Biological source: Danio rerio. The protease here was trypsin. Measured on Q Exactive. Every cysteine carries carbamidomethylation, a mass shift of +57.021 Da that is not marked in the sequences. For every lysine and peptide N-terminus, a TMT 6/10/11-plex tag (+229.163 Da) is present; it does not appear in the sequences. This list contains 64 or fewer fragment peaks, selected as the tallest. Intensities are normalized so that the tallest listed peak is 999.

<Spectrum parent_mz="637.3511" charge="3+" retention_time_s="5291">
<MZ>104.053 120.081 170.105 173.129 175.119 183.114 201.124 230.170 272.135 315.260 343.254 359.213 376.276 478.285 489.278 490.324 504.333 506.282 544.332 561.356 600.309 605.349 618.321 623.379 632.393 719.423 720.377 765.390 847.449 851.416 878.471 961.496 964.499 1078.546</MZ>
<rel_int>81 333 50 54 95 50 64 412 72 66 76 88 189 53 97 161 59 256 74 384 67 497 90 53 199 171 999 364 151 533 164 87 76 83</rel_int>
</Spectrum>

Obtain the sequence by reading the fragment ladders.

In neutral form, the 3+ precursor at m/z 637.3511 has a mass of 1909.031 Da.

Reading the y ions from the C-terminus, with water plus a proton (19.018) as the start:
y1 376.276: +357.258 = K(+229.16)
y2 504.333: +128.057 = Q
y3 561.356: +57.023 = G
y4 632.393: +71.037 = A
y5 719.423: +87.030 = S
Mass difference, last y ion to MH+: 1190.62 = residues not identified by this step

b fragments, read from the N-terminus, starting with one proton (1.007):
b1 359.213: +358.206 = E with the terminal +229.16
b2 506.282: +147.069 = F
b3 605.349: +99.067 = V
b4 720.377: +115.028 = D
b5 851.416: +131.039 = M
b6 964.499: +113.083 = L/I
b7 1078.546: +114.047 = N

Joining the ladders at b 1078.546 and y 719.423: 113.08 = L/I

The peptide in the match is EFVDMLNLSAGQK, at 1909.038 Da by calculation. Note that the steps do not separate L from I.

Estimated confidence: very strong, 99%
Fragment matches:
Imm-M: 104.053
Imm-F: 120.081
int(LS-CO): 173.129
int(LS-H2O): 183.114
int(LS): 201.124
intact tag: 230.170
b1+: 359.213
y1+: 376.276
a2+: 478.285
y2+: 504.333
b2+: 506.282
y3-NH3+: 544.332
y3+: 561.356
b3+: 605.349
y4+: 632.393
y5+: 719.423
b4+: 720.377
b5+: 851.416
b6+: 964.499
b7+: 1078.546
Likely also present: LFDQGGNALFESINR [z=3] - y1+ 175.119, y4+ 489.278, b2+ 490.324, y5+ 618.321, y6+ 765.390, b6+ 847.449, y7+ 878.471, b7+ 961.496